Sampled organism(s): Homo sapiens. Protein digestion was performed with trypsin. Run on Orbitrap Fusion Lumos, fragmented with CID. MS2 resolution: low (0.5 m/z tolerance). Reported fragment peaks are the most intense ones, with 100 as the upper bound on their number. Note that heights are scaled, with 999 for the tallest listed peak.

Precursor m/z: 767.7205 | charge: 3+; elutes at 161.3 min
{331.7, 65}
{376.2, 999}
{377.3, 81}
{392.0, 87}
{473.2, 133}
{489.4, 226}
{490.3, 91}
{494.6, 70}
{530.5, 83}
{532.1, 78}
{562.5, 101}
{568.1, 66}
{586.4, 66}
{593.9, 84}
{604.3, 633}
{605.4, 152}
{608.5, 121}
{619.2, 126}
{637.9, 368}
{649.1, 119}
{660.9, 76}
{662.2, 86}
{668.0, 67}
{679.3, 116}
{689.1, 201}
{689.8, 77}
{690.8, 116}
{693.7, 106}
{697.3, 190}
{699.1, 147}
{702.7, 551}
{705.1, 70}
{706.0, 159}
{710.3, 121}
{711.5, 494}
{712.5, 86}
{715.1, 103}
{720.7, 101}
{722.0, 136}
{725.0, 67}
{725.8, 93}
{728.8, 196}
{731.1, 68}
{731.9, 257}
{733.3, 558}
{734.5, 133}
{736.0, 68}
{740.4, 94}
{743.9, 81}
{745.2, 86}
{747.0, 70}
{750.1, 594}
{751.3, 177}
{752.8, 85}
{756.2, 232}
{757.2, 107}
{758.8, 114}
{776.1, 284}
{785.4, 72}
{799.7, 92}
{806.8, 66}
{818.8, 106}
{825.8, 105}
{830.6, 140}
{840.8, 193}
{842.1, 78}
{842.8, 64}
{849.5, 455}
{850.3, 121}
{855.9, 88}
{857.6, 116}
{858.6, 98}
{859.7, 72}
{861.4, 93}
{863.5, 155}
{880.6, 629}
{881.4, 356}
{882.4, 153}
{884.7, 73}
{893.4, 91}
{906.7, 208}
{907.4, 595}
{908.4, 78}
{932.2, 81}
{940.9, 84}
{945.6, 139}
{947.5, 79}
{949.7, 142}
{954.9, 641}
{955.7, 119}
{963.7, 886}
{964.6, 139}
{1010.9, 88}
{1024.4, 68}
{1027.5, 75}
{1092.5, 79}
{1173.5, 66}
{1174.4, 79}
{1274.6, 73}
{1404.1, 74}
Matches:
1. SEHIVSEYIDTFFEDLK[TMT6plex] 99%
Calculated monoisotopic mass: 2300.1415 Da; Intensity explained: 42%; Source protein: Triple functional domain protein (TRIO, O75962); Position in protein: 2068-2084; Precursor neutral mass: 2300.140 Da; Residues whose order the peaks leave open: S1-Y8, I9-D10
Fragment assignments: y1 = 376.2; b16++ = 963.7; y3 = 604.3; y5 = 880.6; y4 = 733.3; b12++ = 711.5; b14++ = 849.5; b11++ = 637.9; y5 isotope = 881.4; b13-H2O++ = 776.1; y2 = 489.4; b15++ = 906.7; y5-NH3 = 863.5; y3 isotope = 605.4; y4 isotope = 734.5; b8++ = 473.2; y9++ = 679.3; y2 isotope = 490.3; y1 isotope = 377.3; y6 = 1027.5; b11 = 1274.6; y3-H2O = 586.4; b10 = 1173.5